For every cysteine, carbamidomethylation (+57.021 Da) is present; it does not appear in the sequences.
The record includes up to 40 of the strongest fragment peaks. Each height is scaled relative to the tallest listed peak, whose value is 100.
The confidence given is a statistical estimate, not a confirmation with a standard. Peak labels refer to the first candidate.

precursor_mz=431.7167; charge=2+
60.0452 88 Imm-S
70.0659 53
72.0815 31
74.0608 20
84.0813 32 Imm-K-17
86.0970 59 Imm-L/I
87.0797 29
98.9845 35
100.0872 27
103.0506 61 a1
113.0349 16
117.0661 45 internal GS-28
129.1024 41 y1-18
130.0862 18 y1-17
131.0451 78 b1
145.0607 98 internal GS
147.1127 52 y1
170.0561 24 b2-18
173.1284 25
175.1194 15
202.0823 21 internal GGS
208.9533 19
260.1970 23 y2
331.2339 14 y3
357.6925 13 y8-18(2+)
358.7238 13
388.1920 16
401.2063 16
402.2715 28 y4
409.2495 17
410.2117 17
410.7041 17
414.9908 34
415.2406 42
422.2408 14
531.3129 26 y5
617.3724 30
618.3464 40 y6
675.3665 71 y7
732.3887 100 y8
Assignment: [Carbamyl]-SGGSEAALK (0.99)
PTMs: carbamylation on the N-terminus
Calculated monoisotopic mass: 861.4192 Da
Mass error: -0.4 ppm
Source protein: AT-rich interactive domain-containing protein 1B (ARID1B, Q8NFD5)
Neutral mass: 861.419 Da
Residues the ladder does not order: none

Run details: The origin of the sample is Homo sapiens. Sample details: strain: U2OS; treatment: hydroxyurea; time: 24 h; extract: His10-SUMO-2 conjugate purification (denaturing). Proteins were subjected to digestion with trypsin. MS2 fragmentation method: HCD.